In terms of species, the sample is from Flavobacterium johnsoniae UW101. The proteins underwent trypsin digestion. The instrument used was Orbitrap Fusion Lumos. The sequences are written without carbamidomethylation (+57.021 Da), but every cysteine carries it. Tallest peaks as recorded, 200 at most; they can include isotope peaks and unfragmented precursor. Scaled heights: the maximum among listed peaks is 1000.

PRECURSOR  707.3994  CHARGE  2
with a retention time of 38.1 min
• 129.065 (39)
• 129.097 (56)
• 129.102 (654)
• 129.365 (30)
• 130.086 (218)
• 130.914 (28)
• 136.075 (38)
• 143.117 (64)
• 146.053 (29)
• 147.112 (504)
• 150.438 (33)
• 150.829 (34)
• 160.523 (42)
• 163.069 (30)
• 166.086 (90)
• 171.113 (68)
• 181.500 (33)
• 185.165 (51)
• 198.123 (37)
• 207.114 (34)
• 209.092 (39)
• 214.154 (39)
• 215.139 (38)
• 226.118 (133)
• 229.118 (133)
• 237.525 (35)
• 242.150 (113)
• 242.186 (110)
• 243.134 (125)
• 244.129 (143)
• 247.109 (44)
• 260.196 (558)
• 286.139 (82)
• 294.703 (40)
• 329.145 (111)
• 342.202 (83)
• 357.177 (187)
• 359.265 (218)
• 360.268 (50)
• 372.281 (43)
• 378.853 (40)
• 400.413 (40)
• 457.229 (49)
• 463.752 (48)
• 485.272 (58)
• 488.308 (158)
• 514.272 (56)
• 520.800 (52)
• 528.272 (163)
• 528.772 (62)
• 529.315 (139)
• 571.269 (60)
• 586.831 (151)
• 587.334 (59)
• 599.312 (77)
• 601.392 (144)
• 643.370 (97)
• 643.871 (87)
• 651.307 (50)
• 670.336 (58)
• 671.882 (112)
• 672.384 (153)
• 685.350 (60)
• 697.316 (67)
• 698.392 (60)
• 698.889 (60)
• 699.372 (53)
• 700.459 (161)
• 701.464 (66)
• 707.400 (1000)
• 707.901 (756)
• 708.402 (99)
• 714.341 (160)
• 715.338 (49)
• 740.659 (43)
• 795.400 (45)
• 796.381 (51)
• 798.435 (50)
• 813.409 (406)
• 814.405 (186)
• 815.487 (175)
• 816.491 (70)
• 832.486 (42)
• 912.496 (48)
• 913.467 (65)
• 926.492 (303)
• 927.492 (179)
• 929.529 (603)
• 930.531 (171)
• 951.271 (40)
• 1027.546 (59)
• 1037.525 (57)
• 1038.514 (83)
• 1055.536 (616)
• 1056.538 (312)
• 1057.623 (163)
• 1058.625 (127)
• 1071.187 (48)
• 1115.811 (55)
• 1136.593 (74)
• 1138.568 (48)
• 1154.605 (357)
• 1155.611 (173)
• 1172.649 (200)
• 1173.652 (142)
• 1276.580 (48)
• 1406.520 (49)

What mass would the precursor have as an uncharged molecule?
Multiplying (m/z − 1.00728) by 2 gives a neutral mass of 1412.784 Da.

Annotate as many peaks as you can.
129.065: b2, 129.102: y1-H2O, 130.086: y1-NH3, 143.117: int(GL-CO), 147.112: y1, 171.113: int(GL), 214.154: a3, 215.139: int(LE-CO), 229.118: int(LD), 242.150: b3, 242.186: y2-H2O, 243.134: int(LE), 244.129: int(DK), 260.196: y2, 286.139: int(GLD), 329.145: int(NDV), 342.202: int(VLE), 357.177: b4, 359.265: y3, 360.268: y3+i, 457.229: int(DVLE), 463.752: b9^2, 485.272: b5, 488.308: y4, 520.800: y9-NH3^2, 528.272: b10^2, 528.772: b10^2+i, 529.315: y9^2, 586.831: y10^2, 587.334: y10^2+i, 599.312: b6, 601.392: y5, 643.370: y11^2, 643.871: y11^2+i, 671.882: y12^2, 672.384: y12^2+i, 697.316: b7-NH3, 698.392: precursor-H2O^2, 698.889: precursor-NH3^2, 700.459: y6, 701.464: y6+i, 707.400: precursor^2, 707.901: precursor^2+i, 708.402: precursor^2+2i, 714.341: b7, 715.338: b7+i, 795.400: b8-H2O, 796.381: b8-NH3, 813.409: b8, 814.405: b8+i, 815.487: y7, 816.491: y7+i, 912.496: y8-NH3, 926.492: b9, 927.492: b9+i, 929.529: y8, 930.531: y8+i, 1027.546: a10, 1037.525: b10-H2O, 1038.514: b10-NH3, 1055.536: b10, 1056.538: b10+i, 1057.623: y9, 1058.625: y9+i, 1136.593: b11-H2O, 1154.605: b11, 1155.611: b11+i, 1172.649: y10, 1173.652: y10+i

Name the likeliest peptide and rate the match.
AGLDKNDVLEVLK [firm]

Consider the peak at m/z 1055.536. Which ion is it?
m/z 1055.536 is labelled b10, which refers to the first 10 residues (AGLDKNDVLE), charge 1+.